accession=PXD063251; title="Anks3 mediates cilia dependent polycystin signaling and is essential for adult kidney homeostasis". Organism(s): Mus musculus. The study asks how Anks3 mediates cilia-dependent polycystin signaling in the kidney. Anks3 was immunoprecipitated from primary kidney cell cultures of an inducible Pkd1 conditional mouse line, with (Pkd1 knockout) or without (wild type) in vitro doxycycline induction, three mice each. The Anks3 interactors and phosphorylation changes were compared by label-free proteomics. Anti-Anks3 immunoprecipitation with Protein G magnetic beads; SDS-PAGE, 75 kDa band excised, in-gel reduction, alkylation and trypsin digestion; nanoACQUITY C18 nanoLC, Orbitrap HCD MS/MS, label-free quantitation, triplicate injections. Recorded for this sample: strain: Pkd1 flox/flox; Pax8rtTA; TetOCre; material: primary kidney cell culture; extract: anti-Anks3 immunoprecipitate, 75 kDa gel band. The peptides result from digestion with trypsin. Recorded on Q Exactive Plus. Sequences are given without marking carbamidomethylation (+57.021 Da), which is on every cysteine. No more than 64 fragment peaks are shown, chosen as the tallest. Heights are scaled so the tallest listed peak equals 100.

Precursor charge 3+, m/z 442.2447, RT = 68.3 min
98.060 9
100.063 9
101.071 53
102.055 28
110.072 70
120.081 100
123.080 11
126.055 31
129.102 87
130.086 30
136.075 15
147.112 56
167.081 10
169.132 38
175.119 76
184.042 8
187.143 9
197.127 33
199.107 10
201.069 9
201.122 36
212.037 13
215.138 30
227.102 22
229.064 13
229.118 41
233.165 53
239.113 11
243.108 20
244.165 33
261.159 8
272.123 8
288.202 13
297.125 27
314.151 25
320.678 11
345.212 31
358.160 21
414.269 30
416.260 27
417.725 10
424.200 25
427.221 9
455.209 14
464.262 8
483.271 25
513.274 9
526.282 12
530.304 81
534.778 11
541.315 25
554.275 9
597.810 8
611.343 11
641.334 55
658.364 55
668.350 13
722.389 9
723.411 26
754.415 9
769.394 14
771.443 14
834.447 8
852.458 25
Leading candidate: VEEPVLQNQIR, confident
Modified residues: none | Precursor error: -1.8 ppm | Share of listed intensity explained: 34% | Bonds covered: 9 of 10 | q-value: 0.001 | Protein match: Arf-GAP with GTPase, ANK repeat and PH domain-containing protein 1 (Agap1, Q8BXK8) | Residues whose order the peaks leave open: V1-E2
Explained peaks:
98.060 9 unknown
100.063 9 unknown
101.071 53 imm(Q)
102.055 28 imm(E)
110.072 70 unknown
120.081 100 unknown
123.080 11 unknown
126.055 31 unknown
129.102 87 unknown
130.086 30 unknown
136.075 15 unknown
147.112 56 unknown
167.081 10 unknown
169.132 38 unknown
175.119 76 y1
184.042 8 unknown
187.143 9 unknown
197.127 33 unknown
199.107 10 unknown
201.069 9 unknown
201.122 36 a2
212.037 13 unknown
215.138 30 unknown
227.102 22 unknown
229.064 13 unknown
229.118 41 b2
233.165 53 unknown
239.113 11 unknown
243.108 20 unknown
244.165 33 unknown
261.159 8 unknown
272.123 8 unknown
288.202 13 y2
297.125 27 unknown
314.151 25 unknown
320.678 11 unknown
345.212 31 unknown
358.160 21 b3
414.269 30 unknown
416.260 27 y3
417.725 10 unknown
424.200 25 unknown
427.221 9 unknown
455.209 14 b4
464.262 8 unknown
483.271 25 unknown
513.274 9 y4-NH3
526.282 12 a5
530.304 81 y4
534.778 11 unknown
541.315 25 unknown
554.275 9 b5
597.810 8 unknown
611.343 11 unknown
641.334 55 y5-NH3
658.364 55 y5
668.350 13 unknown
722.389 9 unknown
723.411 26 unknown
754.415 9 y6-NH3
769.394 14 unknown
771.443 14 y6
834.447 8 unknown
852.458 25 unknown